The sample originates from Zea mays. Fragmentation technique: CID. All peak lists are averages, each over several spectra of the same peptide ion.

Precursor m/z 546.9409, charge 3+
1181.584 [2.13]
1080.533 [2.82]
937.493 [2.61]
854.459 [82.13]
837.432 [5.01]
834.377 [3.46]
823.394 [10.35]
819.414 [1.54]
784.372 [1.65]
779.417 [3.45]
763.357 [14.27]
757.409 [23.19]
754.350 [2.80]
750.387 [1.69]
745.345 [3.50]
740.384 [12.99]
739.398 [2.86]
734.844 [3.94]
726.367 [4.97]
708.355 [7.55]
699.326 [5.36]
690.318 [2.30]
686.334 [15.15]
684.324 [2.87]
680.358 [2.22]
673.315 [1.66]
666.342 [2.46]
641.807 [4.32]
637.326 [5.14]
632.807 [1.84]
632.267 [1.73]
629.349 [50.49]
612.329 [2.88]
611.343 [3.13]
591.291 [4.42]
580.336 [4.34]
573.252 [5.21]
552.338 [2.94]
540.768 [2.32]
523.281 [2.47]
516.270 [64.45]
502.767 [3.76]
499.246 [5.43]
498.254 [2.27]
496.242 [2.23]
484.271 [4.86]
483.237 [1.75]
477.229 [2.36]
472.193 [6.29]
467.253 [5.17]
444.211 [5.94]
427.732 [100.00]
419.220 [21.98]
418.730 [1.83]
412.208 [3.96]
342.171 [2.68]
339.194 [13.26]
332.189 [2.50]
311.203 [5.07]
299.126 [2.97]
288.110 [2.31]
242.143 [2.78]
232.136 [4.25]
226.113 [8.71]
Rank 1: LGADTTGSLHLEPDGR - near certain, 99%
Modifications: none
Chemical formula: C68H111N21O26
Monoisotopic mass: 1637.8009 Da
Explained intensity: 16%
Bond coverage: 11 of 15
Fragment assignments:
686.334: y6
763.357: y15 2+
823.394: y7
444.211: y4
699.326: y13 2+
573.252: y5
591.291: y11 2+
641.807: y12 2+
232.136: y2
412.208: y7 2+
734.844: y14 2+
1080.533: y10
754.350: y15-H2O 2+
242.143: b3
477.229: b10 2+
540.768: y10 2+
690.318: y13-H2O 2+
1181.584: y11
632.807: y12-H2O 2+